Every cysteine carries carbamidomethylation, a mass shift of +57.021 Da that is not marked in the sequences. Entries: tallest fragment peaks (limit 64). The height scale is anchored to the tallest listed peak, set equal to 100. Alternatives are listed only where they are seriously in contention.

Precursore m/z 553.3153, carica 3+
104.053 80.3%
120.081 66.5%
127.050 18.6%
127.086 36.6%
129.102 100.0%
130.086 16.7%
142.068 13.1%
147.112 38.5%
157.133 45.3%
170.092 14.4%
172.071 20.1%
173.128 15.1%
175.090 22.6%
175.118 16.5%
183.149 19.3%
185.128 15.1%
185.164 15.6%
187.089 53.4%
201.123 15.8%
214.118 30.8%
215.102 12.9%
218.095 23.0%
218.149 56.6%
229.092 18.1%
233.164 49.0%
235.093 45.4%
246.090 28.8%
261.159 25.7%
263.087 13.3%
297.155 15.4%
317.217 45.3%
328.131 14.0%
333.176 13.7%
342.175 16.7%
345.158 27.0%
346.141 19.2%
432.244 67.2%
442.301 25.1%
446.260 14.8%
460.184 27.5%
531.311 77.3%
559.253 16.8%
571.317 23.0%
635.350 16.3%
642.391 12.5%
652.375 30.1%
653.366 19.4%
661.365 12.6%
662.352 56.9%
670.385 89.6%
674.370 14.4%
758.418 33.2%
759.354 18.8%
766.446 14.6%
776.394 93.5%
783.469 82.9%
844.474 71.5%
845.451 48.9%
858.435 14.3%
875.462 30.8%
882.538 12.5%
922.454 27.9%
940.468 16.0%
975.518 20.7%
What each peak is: 147.112 y1 +K; 218.149 y2 +A; 317.217 y3 +V; 432.244 y4 +D; 531.311 y5 +V; 662.352 y6 +M; 776.394 y7 +N; 875.462 y8 +V; 172.071 b2 +GN; 229.092 b3 +G; 342.175 b4 +I; 571.317 b6 +KT; 670.385 b7 +V; 783.469 b8 +I; 882.538 b9 +V; 129.102 y1-H2O; 130.086 y1-NH3; 201.123 y2-NH3; 858.435 y8-NH3; 652.375 b7-H2O; 766.446 b8-NH3; 642.391 a7; 214.118 internal VN; 215.102 internal VD; 218.095 internal NM-CO; 246.090 internal NM; 345.158 internal VNM; 346.141 internal MVD; 442.301 internal IKTV; 460.184 internal NMVD; 104.053 imm M
Candidate: GNGIKTVIVNMVDVAK
Assignment confidence: near certain, 99%
Modifications: none | Molecular formula: C72H128N20O22S | Backbone bonds with an ion: 13 of 15 | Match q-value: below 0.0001 | Species: Homo sapiens | Observed mass: 1656.924 Da | Order not fixed by the main ion series: G1-N2, K5-T6

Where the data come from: Source species: Homo sapiens. The protease here was trypsin. Fragmentation: HCD; instrument: LTQ Orbitrap Velos.